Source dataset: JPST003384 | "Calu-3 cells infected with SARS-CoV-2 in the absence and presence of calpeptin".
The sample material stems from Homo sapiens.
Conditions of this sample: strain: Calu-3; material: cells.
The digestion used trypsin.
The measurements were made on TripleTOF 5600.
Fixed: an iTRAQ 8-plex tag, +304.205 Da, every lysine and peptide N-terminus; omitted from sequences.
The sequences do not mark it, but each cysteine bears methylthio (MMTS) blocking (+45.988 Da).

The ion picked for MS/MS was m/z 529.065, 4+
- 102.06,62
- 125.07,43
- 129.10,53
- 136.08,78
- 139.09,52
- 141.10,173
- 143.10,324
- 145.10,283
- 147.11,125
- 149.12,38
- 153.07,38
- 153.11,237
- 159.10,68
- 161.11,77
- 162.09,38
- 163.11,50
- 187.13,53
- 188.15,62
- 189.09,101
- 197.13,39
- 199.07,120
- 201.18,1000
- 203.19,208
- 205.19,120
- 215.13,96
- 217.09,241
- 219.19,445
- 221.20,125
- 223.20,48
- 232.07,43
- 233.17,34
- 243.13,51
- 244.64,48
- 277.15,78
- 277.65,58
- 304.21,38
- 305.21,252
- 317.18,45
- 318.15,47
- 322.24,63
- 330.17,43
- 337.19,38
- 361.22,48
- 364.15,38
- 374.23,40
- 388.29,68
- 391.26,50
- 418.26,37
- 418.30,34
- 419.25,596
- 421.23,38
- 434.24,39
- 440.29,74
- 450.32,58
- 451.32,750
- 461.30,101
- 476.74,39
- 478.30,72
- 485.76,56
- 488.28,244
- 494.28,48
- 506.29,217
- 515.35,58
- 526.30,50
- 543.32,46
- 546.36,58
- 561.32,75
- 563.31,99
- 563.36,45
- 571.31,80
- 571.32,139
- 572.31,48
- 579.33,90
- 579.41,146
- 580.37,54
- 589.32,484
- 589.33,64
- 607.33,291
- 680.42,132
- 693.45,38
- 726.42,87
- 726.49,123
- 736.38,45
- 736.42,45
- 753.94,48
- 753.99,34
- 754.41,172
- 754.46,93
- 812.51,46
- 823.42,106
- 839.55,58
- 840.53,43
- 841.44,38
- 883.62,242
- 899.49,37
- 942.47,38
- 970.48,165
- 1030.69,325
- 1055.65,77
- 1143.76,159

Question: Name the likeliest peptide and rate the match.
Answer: NSTFSEIFKK
Reliability: 99%
Other candidates: n/a

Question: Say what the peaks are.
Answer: 451.32 y1+, 419.25 b1+, 1030.69 y3+, 607.33 b3+, 305.21 tag ion, 488.28 b2-H2O+, 883.62 y2+, 506.29 b2+, 754.41 b4+, 970.48 b6+, 1143.76 y4+, 680.42 y6++, 823.42 b5-H2O+, 478.30 a2+, 589.33 b3-H2O+, 102.06 imm E, 391.26 a1+, 330.17 int. SEI, 364.15 int. FSE, 841.44 b5+